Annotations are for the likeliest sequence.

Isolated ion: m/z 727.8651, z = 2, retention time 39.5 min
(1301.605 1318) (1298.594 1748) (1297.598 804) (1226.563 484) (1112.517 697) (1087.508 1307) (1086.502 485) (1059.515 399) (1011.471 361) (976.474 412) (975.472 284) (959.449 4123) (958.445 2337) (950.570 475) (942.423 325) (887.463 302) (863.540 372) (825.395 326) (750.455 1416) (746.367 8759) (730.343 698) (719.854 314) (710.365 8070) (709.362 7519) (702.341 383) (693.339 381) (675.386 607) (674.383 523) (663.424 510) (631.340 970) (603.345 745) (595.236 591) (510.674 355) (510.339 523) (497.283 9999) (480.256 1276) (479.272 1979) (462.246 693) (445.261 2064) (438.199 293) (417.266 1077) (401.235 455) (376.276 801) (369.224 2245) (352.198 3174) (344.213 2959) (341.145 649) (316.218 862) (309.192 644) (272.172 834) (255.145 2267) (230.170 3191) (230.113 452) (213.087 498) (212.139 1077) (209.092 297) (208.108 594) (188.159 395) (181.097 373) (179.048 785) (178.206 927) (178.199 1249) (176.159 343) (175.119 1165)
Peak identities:
y(1) +R	175.119
y(2) +P	272.172
y(3) +P	369.224
y(4) +Q	497.283
y(6) +PD	709.362
b(1) +[+229.1629]-N	344.213
b(2) +T	445.261
b(3) +W	631.340
b(4) +D	746.367
b(6) +PD	958.445
b(7) +Q	1086.502
y(2)-NH3	255.145
y(3)-NH3	352.198
y(4)-H2O	479.272
y(4)-NH3	480.256
a(1)	316.218
a(2)	417.266
a(3)	603.345
internal-DP	213.087
internal-PDQ	341.145
internal-PDQP	438.199
intact tag	230.170
Proposed sequence: [+229.1629]-NTWDPDQPPR [99%]
Chemical formula: C61[13C]4H96N17[15N]O20
Theoretical neutral mass: 1453.7153 Da
Precursor error: +0.3 ppm
Matched intensity: 60%
Bond coverage: 8 of 9
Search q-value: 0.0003
Protein match: Cytochrome P450 2D10 (Cyp2d10, P24456)
Protein positions: 263-272
Species: Mus musculus

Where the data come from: Derived from Mus musculus. Experimental condition: run type: fraction series; material: liver; genotype: Hlcs floxed; time: 24 h fasted; tmt mix: eGFP-injected control and iCre-injected Hlcs liver knockout; fraction: 10. Digestion: trypsin. Spectra were recorded on Orbitrap Fusion Lumos using HCD fragmentation.